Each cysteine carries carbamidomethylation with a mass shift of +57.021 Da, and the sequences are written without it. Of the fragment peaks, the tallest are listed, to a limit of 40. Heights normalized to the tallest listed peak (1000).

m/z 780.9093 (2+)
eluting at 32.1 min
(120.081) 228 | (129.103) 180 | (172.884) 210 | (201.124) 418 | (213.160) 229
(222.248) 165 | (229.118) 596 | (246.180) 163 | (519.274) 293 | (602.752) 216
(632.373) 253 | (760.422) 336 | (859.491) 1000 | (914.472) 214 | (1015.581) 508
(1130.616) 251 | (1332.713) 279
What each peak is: y2 +VK at 246.180, y5 +SGE at 519.274, y6 +L at 632.373, y7 +Q at 760.422, y8 +V at 859.491, y10 +GV at 1015.581, y11 +D at 1130.616, y13 +TT at 1332.713, b2 +VE at 229.118, y1-H2O at 129.103, a2 at 201.124
Proposed sequence: VETTDGVVQLSGEVK [very strong]
PTMs: none
Precursor mass error: -0.1 ppm
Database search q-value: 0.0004
Neutral mass: 1559.804 Da
Residues the ladder does not order: V1-E2, G6-V7, S11-E13, V14-K15

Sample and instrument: Digestion protease: trypsin. Fragmentation by HCD; spectra measured on LTQ Orbitrap Elite.